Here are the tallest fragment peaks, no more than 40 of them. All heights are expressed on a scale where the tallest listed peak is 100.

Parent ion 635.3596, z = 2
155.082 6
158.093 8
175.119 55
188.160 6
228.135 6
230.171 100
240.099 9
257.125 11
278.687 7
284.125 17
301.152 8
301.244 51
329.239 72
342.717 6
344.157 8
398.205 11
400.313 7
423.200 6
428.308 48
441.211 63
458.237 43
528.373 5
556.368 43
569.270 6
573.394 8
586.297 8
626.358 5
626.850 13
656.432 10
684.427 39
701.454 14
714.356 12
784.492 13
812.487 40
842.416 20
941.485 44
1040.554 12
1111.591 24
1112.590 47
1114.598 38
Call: (+229.16)-VVQQQPGER [0.99]
Mods: a TMT 6/10/11-plex tag on the N-terminus
Monoisotopic mass: 1268.7040 Da
Bond coverage: 6 of 8
Protein: Unconventional myosin ID (Myo31DF, Q23978)
Location: 189-197
Species: Drosophila melanogaster
Stretches of unproven order: P6-E8
Ions assigned:
155.082 6 int(PG)
158.093 8 y1-NH3
175.119 55 y1
188.160 6 unknown
228.135 6 int(VQ)
230.171 100 intact tag
240.099 9 unknown
257.125 11 int(QQ)
278.687 7 unknown
284.125 17 int(PGE)
301.152 8 unknown
301.244 51 a1
329.239 72 b1
342.717 6 unknown
344.157 8 y3-NH3
398.205 11 unknown
400.313 7 a2
423.200 6 unknown
428.308 48 b2
441.211 63 y4-NH3
458.237 43 y4
528.373 5 a3
556.368 43 b3
569.270 6 y5-NH3
573.394 8 unknown
586.297 8 y5
626.358 5 precursor-H2O 2+
626.850 13 precursor-NH3 2+
656.432 10 a4
684.427 39 b4
701.454 14 unknown
714.356 12 y6
784.492 13 a5
812.487 40 b5
842.416 20 y7
941.485 44 y8
1040.554 12 unknown
1111.591 24 unknown
1112.590 47 unknown
1114.598 38 unknown

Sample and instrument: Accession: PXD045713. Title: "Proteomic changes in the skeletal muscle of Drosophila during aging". The analysed material came from Drosophila melanogaster. Protein digestion was performed with trypsin. Instrument: Orbitrap Fusion (fragmentation by HCD).